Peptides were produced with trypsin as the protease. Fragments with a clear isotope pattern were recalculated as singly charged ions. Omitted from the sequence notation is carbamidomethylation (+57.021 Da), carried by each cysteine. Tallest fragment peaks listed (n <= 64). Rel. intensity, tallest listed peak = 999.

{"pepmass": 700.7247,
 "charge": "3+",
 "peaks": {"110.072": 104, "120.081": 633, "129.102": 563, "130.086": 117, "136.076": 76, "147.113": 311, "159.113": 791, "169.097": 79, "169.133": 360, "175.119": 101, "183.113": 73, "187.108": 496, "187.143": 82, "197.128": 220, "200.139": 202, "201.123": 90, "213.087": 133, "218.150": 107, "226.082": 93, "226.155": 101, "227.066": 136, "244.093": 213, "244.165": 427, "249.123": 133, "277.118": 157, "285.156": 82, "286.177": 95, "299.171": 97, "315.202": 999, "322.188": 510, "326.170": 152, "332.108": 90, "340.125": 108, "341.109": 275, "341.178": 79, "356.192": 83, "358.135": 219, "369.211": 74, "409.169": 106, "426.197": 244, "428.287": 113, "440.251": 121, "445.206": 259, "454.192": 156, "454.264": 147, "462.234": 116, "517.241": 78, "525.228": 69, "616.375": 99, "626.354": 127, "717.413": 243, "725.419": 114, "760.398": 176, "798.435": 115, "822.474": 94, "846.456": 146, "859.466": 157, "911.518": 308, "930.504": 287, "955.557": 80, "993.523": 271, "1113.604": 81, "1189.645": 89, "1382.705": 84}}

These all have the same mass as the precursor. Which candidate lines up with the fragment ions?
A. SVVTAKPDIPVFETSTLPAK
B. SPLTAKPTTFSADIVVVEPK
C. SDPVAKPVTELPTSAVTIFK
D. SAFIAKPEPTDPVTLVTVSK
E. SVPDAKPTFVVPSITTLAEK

A, sequence SVVTAKPDIPVFETSTLPAK. Matched b and y fragment ions: 12 for A, 4 for B, 1 for C, 1 for D and 2 for E.

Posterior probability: 99%
Identified fragments: 315.202: y3 | 159.113: a2 | 120.081: immonium F | 129.102: y1-H2O | 187.108: b2 | 169.133: PV-CO internal | 147.113: y1 | 911.518: b9 | 993.523: y9 | 717.413: y7 | 197.128: PV internal | 200.139: y2-H2O | 277.118: FE internal | 326.170: PDI internal | 454.264: KPDI internal | 846.456: y8 | 213.087: PD internal | 249.123: FE-CO internal | 440.251: b5-H2O | 130.086: y1-NH3 | 798.435: b8 | 428.287: y4 | 218.150: y2 | 226.155: KP internal | 286.177: b3 | 201.123: y2-NH3 | 1189.645: y11 | 341.178: KPD internal | 169.097: b2-H2O | 369.211: b4-H2O